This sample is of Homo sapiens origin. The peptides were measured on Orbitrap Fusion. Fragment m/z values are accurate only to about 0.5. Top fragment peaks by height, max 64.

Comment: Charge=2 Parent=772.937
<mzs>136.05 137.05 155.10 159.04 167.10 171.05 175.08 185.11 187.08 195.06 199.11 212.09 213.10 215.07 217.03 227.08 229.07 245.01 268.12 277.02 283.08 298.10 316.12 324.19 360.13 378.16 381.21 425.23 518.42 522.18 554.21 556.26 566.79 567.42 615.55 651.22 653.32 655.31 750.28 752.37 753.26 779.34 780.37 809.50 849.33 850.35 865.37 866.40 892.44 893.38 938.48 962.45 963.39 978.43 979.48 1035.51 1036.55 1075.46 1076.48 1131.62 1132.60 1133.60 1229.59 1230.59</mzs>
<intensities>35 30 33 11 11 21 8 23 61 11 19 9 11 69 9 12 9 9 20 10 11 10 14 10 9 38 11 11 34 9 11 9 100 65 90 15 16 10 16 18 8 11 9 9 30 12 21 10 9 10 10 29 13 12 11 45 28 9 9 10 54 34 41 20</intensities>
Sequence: DVTPPPETEVVLIK[+8.0142] [near certain]
PTMs: a heavy SILAC label on K14
Chemical formula: C64[13C]6H117N13[15N]2O23
Share of listed intensity explained: 49%
Bonds covered: 9 of 13
Protein: Microtubule-associated protein 4 (MAP4, P27816)
Protein positions: 519-532
Stretches of unproven order: D1-V2, T8-V11
Fragment annotation: y10++ = 566.79, y11++ = 615.55, b2 = 215.07, a2 = 187.08, y10 = 1132.60, y9 = 1035.51, y11 = 1229.59, y9++ = 518.42, y10 isotope = 1133.60, y1 = 155.10, y9 isotope = 1036.55, y11 isotope = 1230.59, y2 = 268.12, b3 = 316.12, y3 = 381.21, b3-H2O = 298.10, y8 = 938.48, y7 = 809.50